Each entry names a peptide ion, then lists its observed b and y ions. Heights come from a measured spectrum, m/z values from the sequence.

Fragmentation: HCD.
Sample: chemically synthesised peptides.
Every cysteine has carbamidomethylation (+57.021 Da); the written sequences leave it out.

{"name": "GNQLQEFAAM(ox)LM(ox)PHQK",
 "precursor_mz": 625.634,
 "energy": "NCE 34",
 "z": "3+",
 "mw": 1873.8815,
 "mz": [147.113,172.072,255.145,275.171,300.130,412.230,413.214,458.723,494.241,509.283,529.760,541.273,603.294,656.318,667.815,670.315,731.844,769.403,916.438,987.475,1058.512,1106.494,1205.581,1334.623],
 "height": [18,44,3,17,51,17,16,8,12,100,12,4,13,19,6,2,6,27,17,22,14,2,7,4],
 "label": ["y1","b2","y4++","y2","b3","y3","b4","y7++","y8++","y4","y9++","b5","y10++","y5","y11++","b6","y12++","y6","y7","y8","y9","b10","y10","y11"]}

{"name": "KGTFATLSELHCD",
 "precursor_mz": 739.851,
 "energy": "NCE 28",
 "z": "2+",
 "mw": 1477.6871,
 "mz": [134.045,186.124,287.171,294.075,431.134,434.240,505.277,544.218,593.317,606.325,673.332,719.409,760.293,806.441,873.377,935.483,974.425,1048.567,1185.626,1192.530,1293.578,1350.599],
 "height": [4,11,10,89,100,12,16,28,81,15,64,19,32,5,21,35,33,84,34,10,6,17],
 "label": ["y1","b2","b3","y2","y3","b4","b5","y4","b11++","b6","b12++","b7","y6","b8","y7","b9","y8","b10","b11","y10","y11","y12"]}

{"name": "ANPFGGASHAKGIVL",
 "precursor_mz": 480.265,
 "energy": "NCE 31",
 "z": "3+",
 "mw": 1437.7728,
 "mz": [132.102,186.087,231.170,283.140,369.237,412.753,430.208,505.293,529.371,578.827,600.408,627.354,737.467,824.499,952.557,1009.579,1156.647],
 "height": [74,85,47,2,5,7,5,58,8,46,13,100,8,6,5,24,7],
 "label": ["y1","b2","y2","b3","y7++","y8++","b4","y11++","y5","y12++","y6","y13++","y7","y8","y10","y11","y12"]}

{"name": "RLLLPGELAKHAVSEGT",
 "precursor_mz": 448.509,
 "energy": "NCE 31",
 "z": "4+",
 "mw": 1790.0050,
 "mz": [120.066,177.087,270.192,297.210,306.130,325.721,383.277,390.242,393.162,410.256,432.558,433.935,450.233,495.968,496.361,538.982,557.990,571.296,599.807,614.880,648.333,699.933,743.449,779.477,828.421,892.561,899.458,963.599,1091.693,1198.606],
 "height": [22,3,10,1,1,1,100,2,1,1,1,1,1,1,67,1,2,1,2,3,10,6,2,12,1,1,1,1,1,1],
 "label": ["y1","y2","b2","b5++","y3","b6++","b3","b7++","y4","b11+++","y13+++","b12+++","y9++","b14+++","b4","b15+++","b16+++","y11++","y12++","b11++","y13++","b13++","b14++","b7","y8","b8","y9","b9","b10","y12"]}

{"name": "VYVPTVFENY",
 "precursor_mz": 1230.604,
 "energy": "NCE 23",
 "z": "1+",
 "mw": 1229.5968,
 "mz": [263.139,296.124,362.207,425.167,459.260,560.308,572.235,659.376,671.304,806.445,869.404,935.487,968.472,1049.530,1131.536],
 "height": [2,1,3,1,1,10,4,36,6,14,100,14,15,8,1],
 "label": ["b2","y2","b3","y3","b4","b5","y4","b6","y5","b7","y7","b8","y8","b9","y9"]}

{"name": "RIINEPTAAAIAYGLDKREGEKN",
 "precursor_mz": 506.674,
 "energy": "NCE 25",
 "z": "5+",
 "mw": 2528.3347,
 "mz": [133.061,249.163,261.156,270.192,287.491,313.685,362.211,363.528,382.535,383.277,412.735,430.733,436.890,448.253,460.569,483.772,488.246,497.319,498.263,519.291,521.942,544.788,545.621,569.300,573.299,602.983,626.362,635.334,654.831,690.349,746.891,782.410,817.928,824.462,853.447,860.458,895.500,903.971],
 "height": [14,2,1,18,7,10,1,1,10,24,6,17,26,2,15,2,15,75,11,2,30,10,28,25,63,18,82,100,52,51,23,41,19,3,15,2,2,8],
 "label": ["y1","b4++","y2","b2","y7+++","b5++","b6++","y9+++","y10+++","b3","b7++","y7++","y11+++","b8++","y12+++","b9++","y8++","b4","y13+++","b10++","y14+++","y9++","y15+++","y16+++","y10++","y17+++","b5","y18+++","y11++","y12++","y13++","y14++","y15++","b7","y16++","y7","b8","y17++"]}

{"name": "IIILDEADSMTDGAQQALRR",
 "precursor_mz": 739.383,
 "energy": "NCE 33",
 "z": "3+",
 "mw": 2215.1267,
 "mz": [175.119,227.175,340.259,450.262,453.344,507.776,558.299,623.820,667.336,724.849,760.368,824.889,882.402,899.517,938.945,995.487,1052.029],
 "height": [10,85,22,56,1,1,3,3,64,14,31,48,87,24,81,100,7],
 "label": ["y1","b2","b3","y8++","b4","y9++","y10++","y11++","y12++","y13++","y14++","y15++","y16++","y8","y17++","y18++","y19++"]}